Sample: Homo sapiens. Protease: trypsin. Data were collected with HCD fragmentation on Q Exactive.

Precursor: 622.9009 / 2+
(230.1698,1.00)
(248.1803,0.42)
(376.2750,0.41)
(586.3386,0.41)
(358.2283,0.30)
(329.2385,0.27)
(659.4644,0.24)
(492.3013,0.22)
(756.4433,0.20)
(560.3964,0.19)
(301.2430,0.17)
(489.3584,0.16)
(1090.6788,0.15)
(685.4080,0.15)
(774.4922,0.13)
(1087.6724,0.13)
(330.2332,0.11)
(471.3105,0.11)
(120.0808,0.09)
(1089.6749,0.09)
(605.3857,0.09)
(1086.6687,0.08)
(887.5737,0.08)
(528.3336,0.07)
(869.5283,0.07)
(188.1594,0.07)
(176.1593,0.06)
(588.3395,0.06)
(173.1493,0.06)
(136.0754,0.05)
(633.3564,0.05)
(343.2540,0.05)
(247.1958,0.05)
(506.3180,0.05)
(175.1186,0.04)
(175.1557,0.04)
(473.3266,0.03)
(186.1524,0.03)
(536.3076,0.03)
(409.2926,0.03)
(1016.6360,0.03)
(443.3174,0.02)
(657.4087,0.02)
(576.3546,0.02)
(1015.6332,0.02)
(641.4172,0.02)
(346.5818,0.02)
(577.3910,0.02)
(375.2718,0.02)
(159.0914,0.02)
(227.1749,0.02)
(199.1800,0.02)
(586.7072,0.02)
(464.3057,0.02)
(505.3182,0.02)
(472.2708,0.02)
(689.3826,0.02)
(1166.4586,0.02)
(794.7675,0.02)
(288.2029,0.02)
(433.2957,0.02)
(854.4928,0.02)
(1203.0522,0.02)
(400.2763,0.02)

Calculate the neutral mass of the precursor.
1243.787 Da, which is the difference m/z − 1.00728 multiplied by 2.

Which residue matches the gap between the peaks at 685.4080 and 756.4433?
The interval measures 71.0353 and matches alanine (A), residue mass 71.0371.

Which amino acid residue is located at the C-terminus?
K, lysine.

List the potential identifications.
[+229.1629]-QIDVAIK[+229.1629]
How sure: very high, 99%
Competing matches: -

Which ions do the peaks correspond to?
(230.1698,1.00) whole tag
(248.1803,0.42) ?
(376.2750,0.41) y1
(586.3386,0.41) b3
(358.2283,0.30) b1
(329.2385,0.27) ?
(659.4644,0.24) y4
(492.3013,0.22) ?
(756.4433,0.20) b5
(560.3964,0.19) y3
(301.2430,0.17) ?
(489.3584,0.16) y2
(1090.6788,0.15) ?
(685.4080,0.15) b4
(774.4922,0.13) y5
(1087.6724,0.13) ?
(330.2332,0.11) y4^2+
(471.3105,0.11) b2
(120.0808,0.09) ?
(1089.6749,0.09) ?
(605.3857,0.09) ?
(1086.6687,0.08) ?
(887.5737,0.08) y6
(528.3336,0.07) ?
(869.5283,0.07) b6
(188.1594,0.07) ?
(176.1593,0.06) ?
(588.3395,0.06) ?
(173.1493,0.06) ?
(136.0754,0.05) ?
(633.3564,0.05) ?
(343.2540,0.05) ?
(247.1958,0.05) ?
(506.3180,0.05) ?
(175.1186,0.04) ?
(175.1557,0.04) ?
(473.3266,0.03) ?
(186.1524,0.03) ?
(536.3076,0.03) ?
(409.2926,0.03) ?
(1016.6360,0.03) ?
(443.3174,0.02) a2
(657.4087,0.02) a4
(576.3546,0.02) ?
(1015.6332,0.02) ?
(641.4172,0.02) ?
(346.5818,0.02) ?
(577.3910,0.02) ?
(375.2718,0.02) ?
(159.0914,0.02) ?
(227.1749,0.02) ?
(199.1800,0.02) ?
(586.7072,0.02) ?
(464.3057,0.02) ?
(505.3182,0.02) ?
(472.2708,0.02) ?
(689.3826,0.02) ?
(1166.4586,0.02) ?
(794.7675,0.02) ?
(288.2029,0.02) ?
(433.2957,0.02) ?
(854.4928,0.02) ?
(1203.0522,0.02) ?
(400.2763,0.02) ?

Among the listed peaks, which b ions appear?
b1, b2, b3, b4, b5 and b6.

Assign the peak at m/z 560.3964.
m/z 560.3964: y3, the last 3 residues (AIK), charge 1+.

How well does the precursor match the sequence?
The deviation from the calculated m/z of 622.9026 is -2.7 ppm.

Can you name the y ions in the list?
y1, y2, y3, y4, y5 and y6.